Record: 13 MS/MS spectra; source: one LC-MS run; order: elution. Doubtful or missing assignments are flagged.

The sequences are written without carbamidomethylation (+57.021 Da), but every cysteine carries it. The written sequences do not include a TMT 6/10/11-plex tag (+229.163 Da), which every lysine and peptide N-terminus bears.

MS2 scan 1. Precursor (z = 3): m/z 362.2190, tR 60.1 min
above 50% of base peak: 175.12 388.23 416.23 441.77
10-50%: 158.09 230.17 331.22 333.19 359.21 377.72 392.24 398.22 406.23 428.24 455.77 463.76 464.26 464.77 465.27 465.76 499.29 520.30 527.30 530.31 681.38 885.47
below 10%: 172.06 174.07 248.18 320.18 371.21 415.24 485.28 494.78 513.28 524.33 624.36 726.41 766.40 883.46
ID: EGPR[Dimethyl]GGVR - 80%; or something unlisted - 20%
Observed mass: 1083.635 Da
Assigned peaks: 158.09: y1-NH3, 175.12: y1, 230.17: cleaved tag, 331.22: a1, 359.21: b1, 371.21: y4-NH3, 377.72: b5++, 388.23: y4, 406.23: b6++, 416.23: b2, 455.77: b7++

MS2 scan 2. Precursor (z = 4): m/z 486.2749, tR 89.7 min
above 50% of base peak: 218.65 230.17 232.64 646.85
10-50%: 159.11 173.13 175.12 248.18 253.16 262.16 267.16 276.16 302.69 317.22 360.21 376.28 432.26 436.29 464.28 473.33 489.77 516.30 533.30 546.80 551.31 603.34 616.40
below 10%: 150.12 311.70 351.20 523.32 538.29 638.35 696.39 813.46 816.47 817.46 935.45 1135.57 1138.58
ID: PHSVSLNDTETRK - 99%
Modified residues: only the fixed ones
Monoisotopic mass: 1941.0685 Da
Intensity explained: 64%
Bonds covered: 9 of 12
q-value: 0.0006
Protein's organism: Homo sapiens
Observed mass: 1941.070 Da
Order not shown by the fragments: P1-H2, T9-E10, T11-R12
Assigned peaks: 230.17: cleaved tag, 232.64: b2++, 267.16: b3-H2O++, 276.16: b3++, 317.22: y3++, 360.21: b5-H2O++, 376.28: y1, 432.26: y5++, 436.29: a2, 464.28: b2, 489.77: y6++, 523.32: a3, 533.30: b3-H2O, 538.29: y7-NH3++, 546.80: y7++, 551.31: b3, 603.34: y8++, 616.40: y3-NH3, 638.35: y9-NH3++, 646.85: y9++, 696.39: y10++

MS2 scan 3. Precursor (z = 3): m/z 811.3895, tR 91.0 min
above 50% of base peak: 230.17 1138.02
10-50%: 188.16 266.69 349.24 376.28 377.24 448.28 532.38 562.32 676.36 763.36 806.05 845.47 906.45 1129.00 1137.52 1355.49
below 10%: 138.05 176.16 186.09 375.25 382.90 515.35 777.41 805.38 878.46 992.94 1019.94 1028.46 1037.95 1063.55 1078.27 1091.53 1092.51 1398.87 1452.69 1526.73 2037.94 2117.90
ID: FANNTEGQCGTCTNDRK at M+1 - 99%
Modified residues: only the fixed ones
Monoisotopic mass: 2430.1422 Da
Intensity explained: 56%
Bonds covered: 9 of 16
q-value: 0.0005
Protein's organism: Homo sapiens
Observed mass: 2431.147 Da (M+1 peak)
Order not shown by the fragments: G7-Q8, C9-D15
Assigned peaks: 186.09: internal AN, 230.17: cleaved tag, 266.69: y2++, 349.24: a1, 376.28: y1, 377.24: b1, 448.28: b2, 515.35: y2-NH3, 532.38: y2, 562.32: b3, 676.36: b4, 763.36: y11++, 777.41: b5, 805.38: prec-NH3+++, 845.47: y5-NH3, 878.46: a6, 906.45: b6, 1091.53: b8

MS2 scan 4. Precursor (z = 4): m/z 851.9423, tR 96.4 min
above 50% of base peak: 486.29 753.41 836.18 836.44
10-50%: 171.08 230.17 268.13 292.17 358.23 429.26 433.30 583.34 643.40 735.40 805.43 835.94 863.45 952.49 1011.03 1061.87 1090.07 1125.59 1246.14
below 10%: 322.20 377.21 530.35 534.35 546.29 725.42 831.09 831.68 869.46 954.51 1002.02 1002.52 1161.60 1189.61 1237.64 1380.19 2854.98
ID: GAAGPP[Oxidation]GPP[Oxidation]GAAGTP[Oxidation]GLQGM[Oxidation]P[Oxidation]GERGGLGSP[Oxidation]GPK - 35%; or something unlisted - 65%
Observed mass: 3403.740 Da
Assigned peaks: 171.08: internal P[Oxidation]G, 230.17: cleaved tag, 268.13: internal GPP[Oxidation], 322.20: y4++, 358.23: b2, 429.26: b3, 486.29: b4, 530.35: y3, 583.34: b5, 643.40: y4, 725.42: a7, 735.40: y13++, 753.41: b7, 835.94: prec-CH4SO++++, 836.18: prec-CH4SO++++ M+1, 836.44: prec-CH4SO++++ M+2, 1002.52: b10-H2O

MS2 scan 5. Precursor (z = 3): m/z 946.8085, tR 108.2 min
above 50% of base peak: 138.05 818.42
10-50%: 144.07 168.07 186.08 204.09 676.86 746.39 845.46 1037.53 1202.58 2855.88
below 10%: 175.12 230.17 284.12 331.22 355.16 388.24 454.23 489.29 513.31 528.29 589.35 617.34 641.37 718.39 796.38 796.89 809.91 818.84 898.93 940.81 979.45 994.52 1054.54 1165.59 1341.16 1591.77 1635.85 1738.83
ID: TGTQEVGGQDPGEAVQPCRQPLGAR at M+1 - 99%
Modified residues: only the fixed ones
Monoisotopic mass: 2836.4089 Da
Intensity explained: 59%
Bonds covered: 11 of 24
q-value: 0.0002
Protein's organism: Homo sapiens
Observed mass: 2837.404 Da (M+1 peak)
Order not shown by the fragments: G7-D10, P11-E13, A14-R19, P21-A24
Assigned peaks: 175.12: y1, 230.17: cleaved tag, 284.12: internal PGE, 331.22: b1, 355.16: internal PGEA, 388.24: b2, 454.23: internal PGEAV, 489.29: b3, 513.31: y5, 589.35: a4, 617.34: b4, 641.37: y6, 676.86: y12++, 718.39: a5, 746.39: b5, 809.91: y15-NH3++, 818.42: y15++, 845.46: b6, 940.81: prec-NH3+++, 1037.53: y9-NH3, 1165.59: y10-NH3, 1202.58: b10

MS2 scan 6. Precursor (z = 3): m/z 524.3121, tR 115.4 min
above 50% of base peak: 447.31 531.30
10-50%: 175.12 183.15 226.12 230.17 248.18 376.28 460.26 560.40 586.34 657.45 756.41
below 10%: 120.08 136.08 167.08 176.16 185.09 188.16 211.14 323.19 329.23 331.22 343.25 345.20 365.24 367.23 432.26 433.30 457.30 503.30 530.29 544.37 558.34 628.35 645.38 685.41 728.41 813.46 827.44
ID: TEAPQASPLAK - 99%
Modified residues: only the fixed ones
Monoisotopic mass: 1569.9132 Da
Intensity explained: 73%
Bonds covered: 10 of 10
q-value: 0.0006
Protein's organism: Homo sapiens
Observed mass: 1569.914 Da
Order not shown by the fragments: none
Assigned peaks: 167.08: internal SP-H2O, 183.15: internal PL-CO, 185.09: internal SP, 211.14: internal PL, 226.12: internal PQ, 230.17: cleaved tag, 329.23: y4++, 331.22: b1, 376.28: y1, 432.26: a2, 447.31: y2, 460.26: b2, 503.30: a3, 531.30: b3, 560.40: y3, 628.35: b4, 657.45: y4, 728.41: a5, 756.41: b5, 827.44: b6

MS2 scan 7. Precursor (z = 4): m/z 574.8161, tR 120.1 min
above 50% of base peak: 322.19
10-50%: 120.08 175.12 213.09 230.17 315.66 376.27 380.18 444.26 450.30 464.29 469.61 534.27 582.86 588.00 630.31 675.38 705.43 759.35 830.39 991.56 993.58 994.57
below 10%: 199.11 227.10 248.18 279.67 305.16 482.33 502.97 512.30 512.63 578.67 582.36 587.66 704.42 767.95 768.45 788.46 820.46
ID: RLISVEPRPEQPEPDFR at M+2 - 75%; or something unlisted - 25%
Observed mass: 2295.235 Da (M+2 peak)
Assigned peaks: 120.08: immonium F, 175.12: y1, 230.17: cleaved tag, 305.16: y2-NH3, 322.19: y2, 464.29: b6++, 469.61: b10+++, 482.33: b2-NH3, 512.30: b11+++, 512.63: b11+++ M+1, 534.27: y4, 582.36: b8-NH3++, 582.86: b8-NH3++ M+1, 587.66: b13+++, 588.00: b13+++ M+1, 767.95: b11++, 768.45: b11++ M+1

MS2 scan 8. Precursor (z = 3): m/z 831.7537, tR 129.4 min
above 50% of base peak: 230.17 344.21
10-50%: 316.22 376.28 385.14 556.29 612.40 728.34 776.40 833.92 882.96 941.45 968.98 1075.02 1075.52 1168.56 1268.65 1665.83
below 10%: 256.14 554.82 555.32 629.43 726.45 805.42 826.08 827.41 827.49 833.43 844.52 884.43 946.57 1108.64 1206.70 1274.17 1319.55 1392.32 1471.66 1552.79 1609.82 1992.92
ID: NPDGDVGGPWCYTTNPRK at M+1 - 99%
Modified residues: only the fixed ones
Monoisotopic mass: 2491.2320 Da
Intensity explained: 85%
Bonds covered: 11 of 17
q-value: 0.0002
Protein's organism: Homo sapiens
Observed mass: 2492.239 Da (M+1 peak)
Order not shown by the fragments: P2-D3, G4-D5, P9-W10, Y12-T13, T14-N15, P16-R17
Assigned peaks: 230.17: cleaved tag, 316.22: a1, 344.21: b1, 376.28: y1, 385.14: internal PDGD, 554.82: y7++, 555.32: y7++ M+1, 556.29: b3, 612.40: y3-NH3, 629.43: y3, 726.45: y4-NH3, 728.34: b5, 776.40: y10++, 827.41: b6, 827.49: y5-NH3, 833.43: y12++, 844.52: y5, 882.96: y13++, 884.43: b7, 941.45: b8, 968.98: y15++, 1075.02: y17++, 1075.52: y17++ M+1, 1108.64: y7, 1268.65: y8, 1665.83: y12

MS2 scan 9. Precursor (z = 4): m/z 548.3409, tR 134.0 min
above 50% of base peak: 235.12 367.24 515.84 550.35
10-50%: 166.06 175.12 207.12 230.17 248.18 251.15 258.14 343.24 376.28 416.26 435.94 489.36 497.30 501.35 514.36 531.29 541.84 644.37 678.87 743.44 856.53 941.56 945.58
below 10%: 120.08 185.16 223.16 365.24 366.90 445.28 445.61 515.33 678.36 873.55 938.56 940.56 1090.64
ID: RAGKLDPHLVLDQLR at M+1 - 99%
Modified residues: only the fixed ones
Monoisotopic mass: 2188.3210 Da
Intensity explained: 65%
Bonds covered: 8 of 14
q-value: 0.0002
Protein's organism: Homo sapiens
Observed mass: 2189.334 Da (M+1 peak)
Order not shown by the fragments: R1-D6, Q13-L14
Assigned peaks: 175.12: y1, 207.12: internal PH-CO, 223.16: internal HL-CO, 230.17: cleaved tag, 235.12: internal PH, 251.15: internal HL, 367.24: b6+++, 416.26: y3, 445.28: b8+++, 445.61: b8+++ M+1, 497.30: y8++, 531.29: y4, 541.84: b6-NH3++, 550.35: b6++, 644.37: y5, 743.44: y6, 856.53: y7, 1090.64: y9

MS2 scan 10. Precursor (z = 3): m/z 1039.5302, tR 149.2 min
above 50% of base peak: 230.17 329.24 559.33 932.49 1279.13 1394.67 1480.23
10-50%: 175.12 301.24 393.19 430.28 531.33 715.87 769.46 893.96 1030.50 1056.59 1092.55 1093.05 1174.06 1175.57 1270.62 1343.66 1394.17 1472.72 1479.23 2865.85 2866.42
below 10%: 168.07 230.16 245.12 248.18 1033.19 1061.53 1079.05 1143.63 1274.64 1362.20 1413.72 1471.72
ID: VTEPISAESGEQVERVNEPSILEMSR at M+1 - 99%
Modified residues: only the fixed ones
Monoisotopic mass: 3114.5706 Da
Intensity explained: 84%
Bonds covered: 13 of 25
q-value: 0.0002
Protein's organism: Homo sapiens
Observed mass: 3115.569 Da (M+1 peak)
Order not shown by the fragments: P4-I5, S6-E8, S9-E11, Q12-E14, P19-E23, M24-S25
Assigned peaks: 175.12: y1, 230.17: cleaved tag, 245.12: y2-NH3, 301.24: a1, 329.24: b1, 393.19: y3, 430.28: b2, 531.33: a3, 559.33: b3, 715.87: y12++, 769.46: b5, 893.96: y15++, 932.49: y8, 1030.50: y18++, 1033.19: prec-H2O+++, 1056.59: b8, 1061.53: y9, 1092.55: b18++, 1093.05: b18++ M+1, 1174.06: y21++, 1175.57: y10, 1270.62: y23-NH3++, 1274.64: y11, 1279.13: y23++, 1343.66: y24++, 1362.20: b23++, 1394.17: y25++, 1394.67: y25++ M+1, 1413.72: y12-NH3

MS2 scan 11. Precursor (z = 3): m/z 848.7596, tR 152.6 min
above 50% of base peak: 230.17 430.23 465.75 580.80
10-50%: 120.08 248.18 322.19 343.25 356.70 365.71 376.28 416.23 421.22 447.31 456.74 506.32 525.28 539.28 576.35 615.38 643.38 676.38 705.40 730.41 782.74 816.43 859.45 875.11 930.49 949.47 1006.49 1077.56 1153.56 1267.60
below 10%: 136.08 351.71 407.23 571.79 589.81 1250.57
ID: LYHSEAFTVNFGDT[Formyl]EEAK - 90%
Modified residues: formylation on T14
Monoisotopic mass: 2543.2586 Da
Intensity explained: 88%
Bonds covered: 16 of 17
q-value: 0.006
Protein's organism: Homo sapiens
Observed mass: 2543.257 Da
Order not shown by the fragments: D13-T14
Assigned peaks: 120.08: immonium F, 136.08: immonium Y, 230.17: cleaved tag, 322.19: b3++, 343.25: b1, 356.70: b4-H2O++, 365.71: b4++, 376.28: y1, 421.22: b5-H2O++, 430.23: b5++, 447.31: y2, 456.74: b6-H2O++, 465.75: b6++, 506.32: b2, 539.28: b7++, 576.35: y3, 580.80: b8-H2O++, 589.81: b8++, 615.38: a3, 643.38: b3, 705.40: y4, 730.41: b4, 816.43: y5-H2O, 859.45: b5, 930.49: b6, 949.47: y6, 1006.49: y7, 1077.56: b7, 1153.56: y8, 1250.57: y9-NH3, 1267.60: y9

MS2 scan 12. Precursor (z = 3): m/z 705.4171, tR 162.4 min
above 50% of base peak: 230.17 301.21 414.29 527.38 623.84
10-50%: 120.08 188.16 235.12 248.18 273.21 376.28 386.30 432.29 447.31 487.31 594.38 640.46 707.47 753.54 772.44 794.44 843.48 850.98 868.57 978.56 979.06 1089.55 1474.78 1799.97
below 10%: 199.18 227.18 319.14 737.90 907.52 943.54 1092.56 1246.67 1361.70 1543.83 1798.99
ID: AILILDNDGD[Dehydrated]RLFAK - 50%; or AILILDND[Dehydrated]GDRLFAK - 40%
Protein's organism: Homo sapiens
Observed mass: 2113.229 Da
Assigned peaks (top candidate): 120.08: immonium F, 199.18: internal IL-CO, 227.18: internal IL, 230.17: cleaved tag, 273.21: a1, 301.21: b1, 376.28: y1, 386.30: a2, 414.29: b2, 432.29: y5++, 447.31: y2, 527.38: b3, 594.38: y3, 623.84: y9++, 640.46: b4, 707.47: y4, 737.90: y11++, 753.54: b5, 794.44: y12++, 850.98: y13++, 868.57: b6, 907.52: y14++, 1246.67: y9, 1361.70: y10, 1474.78: y11

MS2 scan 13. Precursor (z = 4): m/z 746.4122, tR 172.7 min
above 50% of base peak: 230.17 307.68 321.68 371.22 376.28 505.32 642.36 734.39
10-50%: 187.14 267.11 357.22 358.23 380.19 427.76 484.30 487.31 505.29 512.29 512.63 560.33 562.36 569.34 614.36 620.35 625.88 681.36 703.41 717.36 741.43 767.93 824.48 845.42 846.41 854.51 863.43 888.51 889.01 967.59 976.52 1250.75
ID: QFHVLLSTIHELQQTLENDEK at M+2 - 99%
Modified residues: only the fixed ones
Monoisotopic mass: 2979.6071 Da
Intensity explained: 87%
Bonds covered: 16 of 20
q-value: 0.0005
Protein's organism: Homo sapiens
Observed mass: 2981.620 Da (M+2 peak)
Order not shown by the fragments: S7-H10, Q14-T15
Assigned peaks: 230.17: cleaved tag, 267.11: internal HE, 321.68: b3++, 358.23: b1, 371.22: b4++, 376.28: y1, 380.19: internal IHE, 427.76: b5++, 484.30: b6++, 487.31: y2-H2O, 505.29: b2, 505.32: y2, 512.29: b11+++, 512.63: b11+++ M+1, 569.34: b8-H2O++, 614.36: a3, 620.35: y3, 625.88: b9-H2O++, 642.36: b3, 703.41: b10++, 717.36: y4-NH3, 734.39: y4, 741.43: b4, 767.93: b11++, 824.48: b12++, 845.42: y5-H2O, 846.41: y5-NH3, 854.51: b5, 863.43: y5, 888.51: b13++, 889.01: b13++ M+1, 967.59: b6, 976.52: y6, 1250.75: b9-H2O

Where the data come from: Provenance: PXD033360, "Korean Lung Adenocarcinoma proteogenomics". Sample species: Homo sapiens. Sample details: material: lung tissue; clinical group: never-smoker lung adenocarcinoma without EGFR or ALK alteration; extract: tryptic peptides, high-pH reversed-phase fraction, global proteome; fraction: 16. Proteins were digested with trypsin. Spectra were acquired by HCD fragmentation; the instrument was Q Exactive.